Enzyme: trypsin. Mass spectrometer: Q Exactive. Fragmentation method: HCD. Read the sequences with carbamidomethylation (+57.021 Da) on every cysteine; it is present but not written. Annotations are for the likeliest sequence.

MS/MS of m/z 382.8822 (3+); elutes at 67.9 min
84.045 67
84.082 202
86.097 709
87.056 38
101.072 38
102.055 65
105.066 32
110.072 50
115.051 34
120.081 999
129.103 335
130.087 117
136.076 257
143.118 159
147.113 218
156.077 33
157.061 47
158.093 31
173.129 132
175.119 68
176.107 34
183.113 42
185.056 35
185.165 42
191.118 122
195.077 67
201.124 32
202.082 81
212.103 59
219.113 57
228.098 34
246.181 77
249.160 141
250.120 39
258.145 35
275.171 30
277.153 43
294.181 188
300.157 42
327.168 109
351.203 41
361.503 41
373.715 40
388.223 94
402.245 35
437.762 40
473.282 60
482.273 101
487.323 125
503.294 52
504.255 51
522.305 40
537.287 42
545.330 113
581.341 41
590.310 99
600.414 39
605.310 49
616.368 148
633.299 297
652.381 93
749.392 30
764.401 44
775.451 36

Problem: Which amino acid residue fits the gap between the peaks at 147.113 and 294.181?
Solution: The step is 147.068; phenylalanine (F) has residue mass 147.068 and matches it.

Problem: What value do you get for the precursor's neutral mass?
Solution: Mass (neutral) 1145.625 Da, computed as (m/z − 1.00728) × 3.

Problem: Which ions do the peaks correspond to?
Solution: y1 +K 147.113; y2 +F 294.181; y6 775.451; y6²⁺ 388.223; y7²⁺ +V 437.762; y8²⁺ +A 473.282; b2 +SN 202.082; y1-H2O 129.103; y1-NH3 130.087; y2-NH3 277.153; b2-NH3 185.056; IRPD internal 482.273; imm. K-NH3 84.082; imm. L/I 86.097; imm. N 87.056; imm. F 120.081

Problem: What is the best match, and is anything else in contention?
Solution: SNAVIRPDFK
Probability: 99%

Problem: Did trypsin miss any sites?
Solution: None were missed.

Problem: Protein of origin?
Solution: Vesicular-fusion protein SEC18 (SEC18, P18759), residues 226 to 235.

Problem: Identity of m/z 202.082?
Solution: Ion b2 is the peak at m/z 202.082: the first 2 residues (SN), charge 1+.